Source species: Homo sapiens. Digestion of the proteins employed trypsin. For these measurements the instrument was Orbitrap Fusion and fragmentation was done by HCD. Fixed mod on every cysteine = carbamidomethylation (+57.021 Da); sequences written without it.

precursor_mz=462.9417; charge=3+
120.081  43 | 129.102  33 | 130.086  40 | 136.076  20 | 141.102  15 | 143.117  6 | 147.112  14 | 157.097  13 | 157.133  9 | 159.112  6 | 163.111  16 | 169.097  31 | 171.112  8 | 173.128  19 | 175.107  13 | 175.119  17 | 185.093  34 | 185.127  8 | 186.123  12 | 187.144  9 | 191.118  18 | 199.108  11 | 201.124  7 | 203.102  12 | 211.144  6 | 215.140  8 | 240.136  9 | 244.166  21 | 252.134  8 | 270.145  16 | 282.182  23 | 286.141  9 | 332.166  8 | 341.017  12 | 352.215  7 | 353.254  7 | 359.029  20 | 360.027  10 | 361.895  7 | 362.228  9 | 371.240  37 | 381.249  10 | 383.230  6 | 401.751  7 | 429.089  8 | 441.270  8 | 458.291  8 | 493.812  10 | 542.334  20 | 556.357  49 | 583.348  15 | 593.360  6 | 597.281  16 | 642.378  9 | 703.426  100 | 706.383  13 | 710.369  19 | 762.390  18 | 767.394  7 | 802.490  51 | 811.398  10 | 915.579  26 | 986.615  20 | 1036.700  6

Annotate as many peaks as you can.
703.426 = y6; 802.490 = y7; 556.357 = y5; 120.081 = imm F; 371.240 = y3; 185.093 = b2-18; 169.097 = internal PA; 915.579 = y8; 282.182 = internal PAL; 986.615 = y9; 542.334 = y10(2+); 175.119 = y1; 270.145 = internal TPA; 141.102 = internal PA-28; 175.107 = a2; 186.123 = y3(2+); 203.102 = b2; 199.108 = internal TP; 493.812 = y9(2+); 381.249 = internal PALV; 286.141 = b3-18; 157.133 = internal AL-28; 362.228 = y10(3+) M+1; 252.134 = internal TPA-18; 458.291 = y8(2+); 171.112 = internal TP-28; 185.127 = internal AL; 352.215 = y6(2+); 401.751 = y7(2+); 361.895 = y10(3+); 383.230 = internal TPAL

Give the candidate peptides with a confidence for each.
TTTPALVFGKPVR
Probability: 0.99
Alternatives: none found